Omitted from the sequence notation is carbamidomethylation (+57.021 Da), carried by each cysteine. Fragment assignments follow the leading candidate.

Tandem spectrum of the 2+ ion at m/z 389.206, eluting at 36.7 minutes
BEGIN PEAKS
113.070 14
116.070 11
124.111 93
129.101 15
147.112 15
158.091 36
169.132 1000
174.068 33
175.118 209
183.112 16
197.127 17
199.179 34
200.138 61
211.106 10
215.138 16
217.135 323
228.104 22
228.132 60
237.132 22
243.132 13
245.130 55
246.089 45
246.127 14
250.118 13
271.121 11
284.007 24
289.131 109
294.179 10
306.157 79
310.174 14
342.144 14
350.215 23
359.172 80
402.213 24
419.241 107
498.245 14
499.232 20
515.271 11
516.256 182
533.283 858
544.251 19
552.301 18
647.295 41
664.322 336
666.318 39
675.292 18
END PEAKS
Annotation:
- 175.12: y1 +R
- 306.16: y2 +M
- 419.24: y3 +L
- 533.28: y4 +N
- 664.32: y5 +M
- 245.13: b2 +LM
- 359.17: b3 +N
- 158.09: y1-NH3
- 289.13: y2-NH3
- 402.21: y3-NH3
- 515.27: y4-H2O
- 516.26: y4-NH3
- 647.30: y5-NH3
- 342.14: b3-NH3
- 217.14: a2
- 200.14: internal NL-CO
- 228.13: internal NL
- 246.09: internal MN
Best candidate: LMNLMR
Conf.: secure
Runners-up: none found
Modified residues: none
Elemental formula: C32H60N10O8S2
Intensity explained: 63%
Backbone bonds with an ion: 5 of 5
Protein match: Procollagen galactosyltransferase 1 (COLGALT1, Q8NBJ5)
Species: Homo sapiens
Measured neutral mass: 776.397 Da

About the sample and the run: This one is from Homo sapiens. The enzyme used for digestion was trypsin. The data were collected using HCD fragmentation.